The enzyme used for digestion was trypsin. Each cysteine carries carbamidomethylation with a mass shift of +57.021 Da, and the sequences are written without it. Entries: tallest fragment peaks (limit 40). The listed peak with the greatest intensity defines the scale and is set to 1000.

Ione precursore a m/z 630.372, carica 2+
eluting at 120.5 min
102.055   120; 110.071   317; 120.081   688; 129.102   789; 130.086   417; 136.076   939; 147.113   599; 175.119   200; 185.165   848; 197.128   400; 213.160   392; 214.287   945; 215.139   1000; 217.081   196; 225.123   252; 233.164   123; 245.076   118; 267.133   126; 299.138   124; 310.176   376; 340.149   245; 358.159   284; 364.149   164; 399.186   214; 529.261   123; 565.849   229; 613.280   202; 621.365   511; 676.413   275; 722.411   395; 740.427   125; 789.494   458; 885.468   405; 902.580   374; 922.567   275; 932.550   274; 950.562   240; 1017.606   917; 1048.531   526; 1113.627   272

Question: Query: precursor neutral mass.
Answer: With 1.00728 as the proton mass, (m/z − 1.00728) × 2 = 1258.729 Da.

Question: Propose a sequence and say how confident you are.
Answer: ELDLLRPIYK, 99%

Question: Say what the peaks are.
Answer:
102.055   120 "a1"; 110.071   317 "n/a"; 120.081   688 "n/a"; 129.102   789 "y1-H2O"; 130.086   417 "y1-NH3"; 136.076   939 "immonium Y"; 147.113   599 "y1"; 175.119   200 "n/a"; 185.165   848 "n/a"; 197.128   400 "n/a"; 213.160   392 "n/a"; 214.287   945 "n/a"; 215.139   1000 "a2"; 217.081   196 "n/a"; 225.123   252 "b2-H2O"; 233.164   123 "n/a"; 245.076   118 "n/a"; 267.133   126 "n/a"; 299.138   124 "n/a"; 310.176   376 "y2"; 340.149   245 "b3-H2O"; 358.159   284 "b3"; 364.149   164 "n/a"; 399.186   214 "n/a"; 529.261   123 "n/a"; 565.849   229 "y9(2+)"; 613.280   202 "n/a"; 621.365   511 "precursor-H2O(2+)"; 676.413   275 "y5"; 722.411   395 "b6-H2O"; 740.427   125 "b6"; 789.494   458 "y6"; 885.468   405 "n/a"; 902.580   374 "y7"; 922.567   275 "a8"; 932.550   274 "b8-H2O"; 950.562   240 "b8"; 1017.606   917 "y8"; 1048.531   526 "n/a"; 1113.627   272 "b9"

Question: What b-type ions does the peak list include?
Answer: b3, b6, b8 and b9.

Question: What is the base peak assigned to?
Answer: The signal at m/z 215.139 corresponds to a2, namely the first 2 residues (EL), charge 1+, minus CO.

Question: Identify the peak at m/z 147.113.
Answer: At m/z 147.113 the ion is y1, which denotes the last residue (K), charge 1+.

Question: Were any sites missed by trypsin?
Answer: There are none.